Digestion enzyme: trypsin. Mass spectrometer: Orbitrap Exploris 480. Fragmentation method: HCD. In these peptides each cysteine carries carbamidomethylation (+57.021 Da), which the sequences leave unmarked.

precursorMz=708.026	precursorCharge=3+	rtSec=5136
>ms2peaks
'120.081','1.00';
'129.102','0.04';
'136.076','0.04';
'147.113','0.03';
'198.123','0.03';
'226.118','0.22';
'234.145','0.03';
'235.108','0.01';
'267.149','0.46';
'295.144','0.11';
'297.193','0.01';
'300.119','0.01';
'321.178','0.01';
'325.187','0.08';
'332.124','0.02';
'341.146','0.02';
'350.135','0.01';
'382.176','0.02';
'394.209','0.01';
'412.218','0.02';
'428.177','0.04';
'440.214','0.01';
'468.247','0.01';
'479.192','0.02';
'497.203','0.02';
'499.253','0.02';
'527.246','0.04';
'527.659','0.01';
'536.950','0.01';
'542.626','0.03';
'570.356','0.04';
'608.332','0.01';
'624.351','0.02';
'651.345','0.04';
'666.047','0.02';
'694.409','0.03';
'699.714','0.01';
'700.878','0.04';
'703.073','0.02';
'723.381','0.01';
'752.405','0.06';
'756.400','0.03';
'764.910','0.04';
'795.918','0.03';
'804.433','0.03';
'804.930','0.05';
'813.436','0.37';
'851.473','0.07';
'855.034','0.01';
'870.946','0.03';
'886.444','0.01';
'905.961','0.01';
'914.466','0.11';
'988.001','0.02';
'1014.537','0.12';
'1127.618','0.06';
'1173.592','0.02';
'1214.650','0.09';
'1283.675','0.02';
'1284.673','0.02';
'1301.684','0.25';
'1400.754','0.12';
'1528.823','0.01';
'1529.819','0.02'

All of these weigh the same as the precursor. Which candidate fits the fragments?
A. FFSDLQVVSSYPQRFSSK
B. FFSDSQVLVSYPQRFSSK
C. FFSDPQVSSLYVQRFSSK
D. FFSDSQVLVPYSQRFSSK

FFSDPQVSSLYVQRFSSK, labeled C. Matched b and y ions: 13 for A, 13 for B, 23 for C and 13 for D.

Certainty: very high
Explained peaks: 120.08 immonium F | 267.15 a2+ | 813.44 y14++ | 1301.68 y11+ | 226.12 internal-PQ | 1014.54 y8+ | 1400.75 y12+ | 295.14 b2+ | 914.47 y16++ | 1214.65 y10+ | 325.19 internal-PQV | 851.47 y7+ | 752.41 y6+ | 1127.62 y9+ | 804.93 y14-NH3++ | 651.35 y11++ | 428.18 internal-SDPQ | 136.08 immonium Y | 764.91 y13++ | 700.88 y12++ | 129.10 y1-H2O+ | 198.12 internal-PQ-CO | 870.95 y15++ | 756.40 y13-NH3++ | 804.43 y14-H2O++ | 234.15 y2+ | 147.11 y1+ | 624.35 y5+ | 988.00 y17++ | 497.20 b4+ | 412.22 internal-PQVS | 382.18 b3+ | 1284.67 y11-H2O+ isotope | 479.19 b4-H2O+ | 1529.82 y13+ isotope | 341.15 internal-DPQ | 1283.68 y11-H2O+ | 332.12 internal-FSD-H2O | 499.25 internal-PQVSS | 350.14 internal-FSD | 321.18 y3+ | 235.11 internal-FS | 300.12 internal-SDP | 440.21 internal-DPQV | 468.25 y4+ | 1528.82 y13+